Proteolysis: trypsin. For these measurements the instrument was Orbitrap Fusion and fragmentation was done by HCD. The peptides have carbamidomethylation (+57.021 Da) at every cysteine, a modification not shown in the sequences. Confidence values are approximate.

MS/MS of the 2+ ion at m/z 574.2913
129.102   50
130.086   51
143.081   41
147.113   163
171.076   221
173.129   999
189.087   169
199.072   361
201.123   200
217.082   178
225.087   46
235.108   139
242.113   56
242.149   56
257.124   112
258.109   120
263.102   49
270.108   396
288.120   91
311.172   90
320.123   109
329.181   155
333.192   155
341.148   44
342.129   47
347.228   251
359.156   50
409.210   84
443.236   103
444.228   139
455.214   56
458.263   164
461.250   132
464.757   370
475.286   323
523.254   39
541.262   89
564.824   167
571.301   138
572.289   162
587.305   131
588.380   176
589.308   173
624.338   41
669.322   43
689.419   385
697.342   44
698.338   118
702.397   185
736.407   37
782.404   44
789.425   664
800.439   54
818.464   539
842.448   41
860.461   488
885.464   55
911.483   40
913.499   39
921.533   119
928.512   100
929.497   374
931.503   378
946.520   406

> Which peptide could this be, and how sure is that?
N(deam)TAASLQQWK [near certain]

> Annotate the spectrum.
129.10 = y1-H2O+ | 130.09 = y1-NH3+ | 147.11 = y1+ | 189.09 = a2+ | 199.07 = b2-H2O+ | 217.08 = b2+ | 270.11 = b3-H2O+ | 288.12 = b3+ | 311.17 = SLQ-H2O internal | 329.18 = SLQ internal | 333.19 = y2+ | 341.15 = b4-H2O+ | 342.13 = b4-NH3+ | 359.16 = b4+ | 443.24 = y3-H2O+ | 444.23 = y3-NH3+ | 461.25 = y3+ | 541.26 = b6-H2O+ | 571.30 = y4-H2O+ | 589.31 = y4+ | 669.32 = b7-H2O+ | 702.40 = y5+ | 789.43 = y6+ | 842.45 = y7-H2O+ | 860.46 = y7+ | 931.50 = y8+